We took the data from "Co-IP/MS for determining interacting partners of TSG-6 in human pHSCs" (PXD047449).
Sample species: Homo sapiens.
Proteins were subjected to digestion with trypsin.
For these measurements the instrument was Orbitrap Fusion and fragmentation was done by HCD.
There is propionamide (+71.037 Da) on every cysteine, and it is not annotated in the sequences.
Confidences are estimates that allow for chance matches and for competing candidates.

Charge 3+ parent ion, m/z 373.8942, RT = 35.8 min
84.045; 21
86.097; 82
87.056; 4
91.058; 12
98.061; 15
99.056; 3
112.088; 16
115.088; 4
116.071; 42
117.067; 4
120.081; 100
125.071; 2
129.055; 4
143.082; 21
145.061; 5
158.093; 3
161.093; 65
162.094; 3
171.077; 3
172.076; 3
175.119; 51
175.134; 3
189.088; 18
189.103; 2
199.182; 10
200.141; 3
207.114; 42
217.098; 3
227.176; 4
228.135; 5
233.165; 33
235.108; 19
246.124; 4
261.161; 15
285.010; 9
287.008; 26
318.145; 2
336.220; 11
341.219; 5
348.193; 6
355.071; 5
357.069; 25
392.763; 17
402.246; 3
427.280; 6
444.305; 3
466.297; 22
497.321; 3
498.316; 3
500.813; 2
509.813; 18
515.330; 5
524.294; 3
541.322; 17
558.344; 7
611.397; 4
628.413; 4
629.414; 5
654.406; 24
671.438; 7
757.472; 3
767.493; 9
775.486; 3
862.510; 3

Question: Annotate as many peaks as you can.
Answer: 120.081: imm(F) | 86.097: imm(L/I) | 161.093: a2 | 175.119: y1 | 207.114: int. SF-CO | 233.165: int. FL-CO | 654.406: y5-NH3 | 466.297: y7 2+ | 235.108: int. SF | 189.088: b2 | 509.813: y8 2+ | 541.322: y4-NH3 | 392.763: y6 2+ | 112.088: imm(R-NH3) | 261.161: int. FL | 336.220: y5 2+ | 199.182: int. LL-CO | 767.493: y6-NH3 | 558.344: y4 | 671.438: y5 | 348.193: int. SFL | 427.280: y3-NH3 | 228.135: int. LN | 341.219: int. LLN | 87.056: imm(N) | 227.176: int. LL | 171.077: b2-H2O | 200.141: int. LN-CO | 497.321: int. LNLR | 444.305: y3 | 162.094: a2 13C | 158.093: y1-NH3 | 217.098: int. SF-H2O | 318.145: b3-H2O | 500.813: y8-H2O 2+

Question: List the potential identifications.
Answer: TSFLLNLRR
P(correct): 99%
Next best: none in contention

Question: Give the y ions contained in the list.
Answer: y1, y3, y4, y5, y6, y7 and y8.